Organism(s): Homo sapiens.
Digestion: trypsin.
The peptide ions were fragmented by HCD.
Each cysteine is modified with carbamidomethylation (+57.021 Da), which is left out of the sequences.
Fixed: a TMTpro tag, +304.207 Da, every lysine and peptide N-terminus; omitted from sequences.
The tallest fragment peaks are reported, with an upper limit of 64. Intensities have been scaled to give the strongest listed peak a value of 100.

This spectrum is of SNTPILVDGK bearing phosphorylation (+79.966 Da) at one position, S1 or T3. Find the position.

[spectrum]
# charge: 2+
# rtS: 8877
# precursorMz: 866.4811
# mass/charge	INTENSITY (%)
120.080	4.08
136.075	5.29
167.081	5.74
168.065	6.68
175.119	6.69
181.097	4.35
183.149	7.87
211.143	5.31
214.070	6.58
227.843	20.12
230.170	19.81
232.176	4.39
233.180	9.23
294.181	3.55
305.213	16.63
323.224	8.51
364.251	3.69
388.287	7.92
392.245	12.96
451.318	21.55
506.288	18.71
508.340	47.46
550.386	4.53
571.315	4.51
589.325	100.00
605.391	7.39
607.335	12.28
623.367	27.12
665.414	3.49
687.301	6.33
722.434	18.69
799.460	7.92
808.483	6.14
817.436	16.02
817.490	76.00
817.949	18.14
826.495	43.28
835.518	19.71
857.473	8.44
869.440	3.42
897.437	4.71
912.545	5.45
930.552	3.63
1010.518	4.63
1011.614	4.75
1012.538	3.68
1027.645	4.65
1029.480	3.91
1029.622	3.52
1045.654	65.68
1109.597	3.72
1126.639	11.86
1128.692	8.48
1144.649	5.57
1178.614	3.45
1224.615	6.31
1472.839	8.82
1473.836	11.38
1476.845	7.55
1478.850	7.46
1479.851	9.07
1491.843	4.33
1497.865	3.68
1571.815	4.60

The modified residue is T3: SNT(+79.97)PILVDGK. b(1) at 392.245 and b(2) at 506.288 will fit T3 but will not fit S1.

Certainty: almost certain
Fragment ions: 183.149 is int(PI-CO), 211.143 is int(PI), 305.213 is tag ion, 364.251 is a(1), 392.245 is b(1), 451.318 is y(1), 506.288 is b(2), 508.340 is y(2), 589.325 is b(3)-H3PO4, 623.367 is y(3), 687.301 is b(3), 722.434 is y(4), 799.460 is b(5)-H3PO4, 817.490 is p-H3PO4++, 835.518 is y(5), 857.473 is p-H2O++, 869.440 is a(5), 897.437 is b(5), 912.545 is b(6)-H3PO4, 1010.518 is b(6), 1011.614 is b(7)-H3PO4, 1027.645 is y(7)-H2O, 1045.654 is y(7), 1109.597 is b(7), 1126.639 is b(8)-H3PO4, 1128.692 is y(8)-H3PO4, 1224.615 is b(8)